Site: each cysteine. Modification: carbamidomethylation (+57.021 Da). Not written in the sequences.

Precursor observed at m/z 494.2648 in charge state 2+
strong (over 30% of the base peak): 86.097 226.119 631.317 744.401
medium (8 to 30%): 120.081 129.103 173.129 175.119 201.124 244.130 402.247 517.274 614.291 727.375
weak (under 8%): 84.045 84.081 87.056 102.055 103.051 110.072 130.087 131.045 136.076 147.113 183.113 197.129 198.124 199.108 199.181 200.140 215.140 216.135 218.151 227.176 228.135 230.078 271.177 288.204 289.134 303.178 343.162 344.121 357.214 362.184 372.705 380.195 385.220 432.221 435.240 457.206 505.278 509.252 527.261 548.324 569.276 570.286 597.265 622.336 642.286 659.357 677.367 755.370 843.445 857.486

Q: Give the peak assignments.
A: 175.119 (y1), 402.247 (y3), 517.274 (y4), 631.317 (y5), 744.401 (y6), 372.705 (y6(2+)), 244.130 (b2), 357.214 (b3), 385.220 (y3-17), 614.291 (y5-17), 727.375 (y6-17), 226.119 (b2-18), 216.135 (a2), 200.140 (internal-LN-28), 228.135 (internal-LN), 230.078 (internal-NN[Deamidated]), 343.162 (internal-N[Deamidated]LN), 457.206 (internal-NN[Deamidated]IN), 84.081 (Imm-K-17), 86.097 (Imm-L/I), 87.056 (Imm-N)

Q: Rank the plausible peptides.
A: KN[Deamidated]LNN[Deamidated]INR
Estimated confidence: 0.95